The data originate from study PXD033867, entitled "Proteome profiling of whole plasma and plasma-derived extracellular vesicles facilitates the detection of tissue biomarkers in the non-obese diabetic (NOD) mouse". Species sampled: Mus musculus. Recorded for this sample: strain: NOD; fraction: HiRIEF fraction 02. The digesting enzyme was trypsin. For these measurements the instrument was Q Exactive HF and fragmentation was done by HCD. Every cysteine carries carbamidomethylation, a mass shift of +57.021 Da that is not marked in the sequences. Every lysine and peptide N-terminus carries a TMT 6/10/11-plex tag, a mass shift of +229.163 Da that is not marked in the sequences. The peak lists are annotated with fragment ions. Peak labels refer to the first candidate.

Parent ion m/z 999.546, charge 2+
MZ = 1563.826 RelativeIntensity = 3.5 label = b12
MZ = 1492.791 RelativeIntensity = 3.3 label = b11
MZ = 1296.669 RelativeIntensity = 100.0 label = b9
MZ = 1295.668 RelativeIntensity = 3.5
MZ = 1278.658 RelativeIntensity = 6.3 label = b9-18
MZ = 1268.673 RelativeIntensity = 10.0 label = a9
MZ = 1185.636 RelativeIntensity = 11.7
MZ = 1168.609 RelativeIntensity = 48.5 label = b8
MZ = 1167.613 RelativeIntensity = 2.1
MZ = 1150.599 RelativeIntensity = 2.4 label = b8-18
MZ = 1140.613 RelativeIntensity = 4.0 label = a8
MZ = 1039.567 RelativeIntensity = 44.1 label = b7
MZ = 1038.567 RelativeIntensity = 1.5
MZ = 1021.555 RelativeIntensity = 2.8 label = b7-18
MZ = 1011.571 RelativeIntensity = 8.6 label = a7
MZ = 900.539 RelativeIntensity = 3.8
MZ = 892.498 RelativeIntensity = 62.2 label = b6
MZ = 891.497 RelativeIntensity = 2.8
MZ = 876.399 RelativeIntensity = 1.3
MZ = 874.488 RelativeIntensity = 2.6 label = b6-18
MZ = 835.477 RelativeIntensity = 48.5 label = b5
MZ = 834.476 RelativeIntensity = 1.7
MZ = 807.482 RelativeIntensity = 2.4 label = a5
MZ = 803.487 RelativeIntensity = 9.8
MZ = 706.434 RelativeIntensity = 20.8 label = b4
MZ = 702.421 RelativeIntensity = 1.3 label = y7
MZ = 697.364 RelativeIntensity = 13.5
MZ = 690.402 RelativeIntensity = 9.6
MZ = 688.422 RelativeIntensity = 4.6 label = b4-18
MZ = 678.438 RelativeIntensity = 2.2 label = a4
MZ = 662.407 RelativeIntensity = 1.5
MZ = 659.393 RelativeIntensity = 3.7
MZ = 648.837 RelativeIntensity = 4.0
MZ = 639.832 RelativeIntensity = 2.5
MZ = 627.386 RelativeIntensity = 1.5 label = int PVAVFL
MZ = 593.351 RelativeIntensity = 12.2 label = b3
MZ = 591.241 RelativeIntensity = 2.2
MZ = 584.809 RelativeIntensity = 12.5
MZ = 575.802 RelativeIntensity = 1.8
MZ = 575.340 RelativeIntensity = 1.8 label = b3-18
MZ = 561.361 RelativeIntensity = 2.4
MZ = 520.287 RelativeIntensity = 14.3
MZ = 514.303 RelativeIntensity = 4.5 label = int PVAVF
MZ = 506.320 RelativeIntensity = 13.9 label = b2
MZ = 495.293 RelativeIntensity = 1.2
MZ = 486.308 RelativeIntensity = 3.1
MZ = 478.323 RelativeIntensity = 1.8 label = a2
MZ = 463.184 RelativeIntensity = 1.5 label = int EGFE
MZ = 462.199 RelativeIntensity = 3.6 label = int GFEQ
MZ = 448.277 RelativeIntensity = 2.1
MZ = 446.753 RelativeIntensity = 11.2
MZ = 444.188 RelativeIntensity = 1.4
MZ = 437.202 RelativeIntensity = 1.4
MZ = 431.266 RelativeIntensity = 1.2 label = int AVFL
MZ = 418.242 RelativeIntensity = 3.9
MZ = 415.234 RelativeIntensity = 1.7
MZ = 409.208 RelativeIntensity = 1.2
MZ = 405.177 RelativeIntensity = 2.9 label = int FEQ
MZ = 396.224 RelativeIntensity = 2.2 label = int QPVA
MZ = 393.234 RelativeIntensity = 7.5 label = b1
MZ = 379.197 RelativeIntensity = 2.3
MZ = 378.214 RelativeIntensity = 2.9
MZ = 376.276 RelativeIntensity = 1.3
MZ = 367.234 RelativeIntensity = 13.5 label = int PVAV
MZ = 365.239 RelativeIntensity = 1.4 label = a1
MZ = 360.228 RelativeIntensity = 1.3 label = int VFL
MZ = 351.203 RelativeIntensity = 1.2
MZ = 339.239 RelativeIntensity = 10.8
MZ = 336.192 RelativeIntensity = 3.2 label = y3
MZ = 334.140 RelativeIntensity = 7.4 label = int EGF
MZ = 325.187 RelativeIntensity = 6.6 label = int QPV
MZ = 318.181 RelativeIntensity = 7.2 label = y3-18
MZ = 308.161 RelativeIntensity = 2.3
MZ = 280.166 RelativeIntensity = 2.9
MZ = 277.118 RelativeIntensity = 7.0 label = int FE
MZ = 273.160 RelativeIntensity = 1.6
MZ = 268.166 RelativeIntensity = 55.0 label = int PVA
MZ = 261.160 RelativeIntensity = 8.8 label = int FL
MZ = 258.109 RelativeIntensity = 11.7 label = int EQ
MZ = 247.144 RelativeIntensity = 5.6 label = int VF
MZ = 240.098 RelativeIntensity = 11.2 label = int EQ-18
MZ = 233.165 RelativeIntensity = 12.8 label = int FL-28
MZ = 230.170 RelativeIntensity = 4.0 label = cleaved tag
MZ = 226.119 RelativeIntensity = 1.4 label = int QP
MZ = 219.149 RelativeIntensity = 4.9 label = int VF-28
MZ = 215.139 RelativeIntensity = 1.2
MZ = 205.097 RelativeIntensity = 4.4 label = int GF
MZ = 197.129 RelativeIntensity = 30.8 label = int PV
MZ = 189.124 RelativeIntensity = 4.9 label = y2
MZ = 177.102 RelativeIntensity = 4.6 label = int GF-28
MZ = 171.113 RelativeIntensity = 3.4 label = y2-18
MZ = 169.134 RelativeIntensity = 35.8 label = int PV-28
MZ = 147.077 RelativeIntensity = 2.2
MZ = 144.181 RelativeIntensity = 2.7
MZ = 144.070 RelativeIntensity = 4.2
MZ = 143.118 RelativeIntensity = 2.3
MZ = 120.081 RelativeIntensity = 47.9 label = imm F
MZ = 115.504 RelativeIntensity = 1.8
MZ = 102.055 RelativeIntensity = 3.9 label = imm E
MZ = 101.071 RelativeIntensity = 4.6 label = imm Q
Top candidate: YISLEGFEQPVAVFLG, confident
Formula: C93[13C]4H145N18[15N]O26; Bond coverage: 13 of 15; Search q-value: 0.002; Protein match: Carboxylesterase 1C (Ces1c, P23953); Position in protein: 37-52; Measured neutral mass: 1997.077 Da; Cleavage: one end was not made by the enzyme